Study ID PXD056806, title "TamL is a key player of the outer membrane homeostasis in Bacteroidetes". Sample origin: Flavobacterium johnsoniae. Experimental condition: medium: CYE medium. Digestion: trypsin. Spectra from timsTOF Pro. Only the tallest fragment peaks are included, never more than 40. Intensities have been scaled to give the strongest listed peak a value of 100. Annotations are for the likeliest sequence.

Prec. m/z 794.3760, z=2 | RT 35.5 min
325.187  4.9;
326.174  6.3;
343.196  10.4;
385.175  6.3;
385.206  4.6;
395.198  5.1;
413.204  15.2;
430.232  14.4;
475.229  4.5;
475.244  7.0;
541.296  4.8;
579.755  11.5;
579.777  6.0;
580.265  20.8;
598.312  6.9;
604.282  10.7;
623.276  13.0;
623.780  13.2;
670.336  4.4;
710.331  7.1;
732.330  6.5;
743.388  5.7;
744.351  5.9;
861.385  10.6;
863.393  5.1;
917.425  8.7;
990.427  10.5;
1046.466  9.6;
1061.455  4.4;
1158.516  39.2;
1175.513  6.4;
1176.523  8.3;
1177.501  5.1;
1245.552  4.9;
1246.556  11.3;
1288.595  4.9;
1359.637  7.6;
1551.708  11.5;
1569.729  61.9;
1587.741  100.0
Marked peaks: 325.187: b_3-H2O, 326.174: b_3-NH3, 343.196: b_3, 413.204: b_4-NH3, 430.232: b_4, 475.244: y_3, 579.755: y_9^2, 598.312: b_6, 604.282: y_4, 623.276: y_10^2, 623.780: y_10^2 13C, 710.331: b_7-NH3, 861.385: y_6, 990.427: y_7, 1061.455: y_8, 1158.516: y_9, 1245.552: y_10, 1587.741: prec
Rank 1: QTLSPAEQEEWNR
Certainty: 0.99
PTMs: none
Matched intensity: 57%
Backbone bonds with an ion: 7 of 12
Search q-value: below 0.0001
From protein: L-proline dehydrogenase (SAMN05444388_11539, A0A1M6TKJ6)
Position in protein: 146-158
Organism: Flavobacterium johnsoniae
Order taken from the database: Q1-L3, Q8-E9, W11-R13
Further peaks fit a co-eluting peptide: VQALEEANNDLENK [z=2] - 541.296: b_5, 670.336: b_6, 917.425: y_8, 1046.466: y_9, 1175.513: y_10, 1288.595: y_11, 1359.637: y_12